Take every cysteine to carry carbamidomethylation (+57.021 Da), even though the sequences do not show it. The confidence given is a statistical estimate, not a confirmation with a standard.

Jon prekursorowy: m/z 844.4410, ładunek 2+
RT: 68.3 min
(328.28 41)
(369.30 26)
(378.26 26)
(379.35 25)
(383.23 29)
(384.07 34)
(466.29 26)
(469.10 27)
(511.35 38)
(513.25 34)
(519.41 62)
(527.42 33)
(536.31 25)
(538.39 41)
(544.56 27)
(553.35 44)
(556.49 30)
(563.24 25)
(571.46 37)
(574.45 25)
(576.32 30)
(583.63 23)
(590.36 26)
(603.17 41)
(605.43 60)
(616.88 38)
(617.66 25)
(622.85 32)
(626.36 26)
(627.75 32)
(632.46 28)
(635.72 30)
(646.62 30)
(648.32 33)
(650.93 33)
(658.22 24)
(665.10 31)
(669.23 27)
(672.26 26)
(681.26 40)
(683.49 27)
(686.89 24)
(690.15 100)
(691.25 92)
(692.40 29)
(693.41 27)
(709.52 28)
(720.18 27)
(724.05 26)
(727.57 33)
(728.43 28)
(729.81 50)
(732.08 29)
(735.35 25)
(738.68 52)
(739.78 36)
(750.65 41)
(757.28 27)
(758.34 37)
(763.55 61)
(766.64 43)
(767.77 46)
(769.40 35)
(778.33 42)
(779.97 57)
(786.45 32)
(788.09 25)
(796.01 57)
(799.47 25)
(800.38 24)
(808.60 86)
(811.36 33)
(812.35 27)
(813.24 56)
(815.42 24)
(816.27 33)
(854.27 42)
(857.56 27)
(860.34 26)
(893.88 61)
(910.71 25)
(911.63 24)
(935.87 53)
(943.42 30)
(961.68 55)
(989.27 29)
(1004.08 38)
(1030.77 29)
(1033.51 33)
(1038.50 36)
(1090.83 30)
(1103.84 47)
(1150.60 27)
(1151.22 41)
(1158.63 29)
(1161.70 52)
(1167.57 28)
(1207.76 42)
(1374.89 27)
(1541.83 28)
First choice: [Formyl]-LADQAAEDTILTTGIK
Assignment confidence: likely
Peak labels: 328.28 is b3+, 519.41 is y5+, 527.42 is b5+, 616.88 is y12++, 632.46 is y6+, 681.26 is y13++, 709.52 is b7-H2O+, 738.68 is y14++, 943.42 is b9+, 961.68 is y9+, 1090.83 is y10+, 1161.70 is y11+, 1541.83 is b15+

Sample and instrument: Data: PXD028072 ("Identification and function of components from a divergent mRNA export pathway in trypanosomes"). Sample organism: Trypanosoma cruzi Dm28c. Enzymatic digestion was performed using trypsin. MS/MS acquired on LTQ Orbitrap XL ETD. Fragment tolerance: 0.5 m/z.